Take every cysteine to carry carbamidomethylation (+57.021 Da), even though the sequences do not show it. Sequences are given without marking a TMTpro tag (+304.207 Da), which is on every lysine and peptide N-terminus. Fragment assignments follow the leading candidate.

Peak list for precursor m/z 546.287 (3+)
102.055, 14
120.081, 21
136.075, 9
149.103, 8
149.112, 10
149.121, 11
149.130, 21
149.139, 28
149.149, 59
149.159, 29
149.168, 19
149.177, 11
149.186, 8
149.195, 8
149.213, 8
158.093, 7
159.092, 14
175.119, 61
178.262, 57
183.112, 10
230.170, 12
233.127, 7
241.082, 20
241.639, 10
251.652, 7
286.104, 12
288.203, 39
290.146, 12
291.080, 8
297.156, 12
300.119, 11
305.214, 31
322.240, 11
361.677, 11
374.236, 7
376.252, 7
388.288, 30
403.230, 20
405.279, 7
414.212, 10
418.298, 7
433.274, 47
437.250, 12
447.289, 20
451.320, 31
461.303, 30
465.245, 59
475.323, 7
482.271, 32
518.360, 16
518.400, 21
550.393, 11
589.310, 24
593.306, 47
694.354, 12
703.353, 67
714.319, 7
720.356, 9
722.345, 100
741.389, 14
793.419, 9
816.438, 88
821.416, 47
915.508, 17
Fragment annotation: 722.35 [b3]; 816.44 [y6]; 703.35 [y5]; 175.12 [y1]; 465.25 [b1]; 593.31 [b2]; 821.42 [b4]; 305.21 [cleaved tag]; 589.31 [y4]; 403.23 [y3]; 915.51 [y7]; 159.09 [immonium W]; 102.06 [immonium E]; 694.35 [a3]; 290.15 [y2]; 437.25 [a1]; 414.21 [int. INW]; 793.42 [a4]; 158.09 [y1-17]
Interpretation: CQEVINWLDR
Reliability: near certain
Chemical formula: C65[13C]7H114N18[15N]2O21S
Calculated mass: 1635.8364 Da

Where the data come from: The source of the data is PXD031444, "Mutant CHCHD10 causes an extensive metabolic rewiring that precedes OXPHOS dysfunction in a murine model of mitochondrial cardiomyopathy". The sample was prepared from Mus musculus. The sample: material: heart. The protein sample was treated with trypsin for digestion. These are HCD spectra acquired on Orbitrap Fusion Lumos.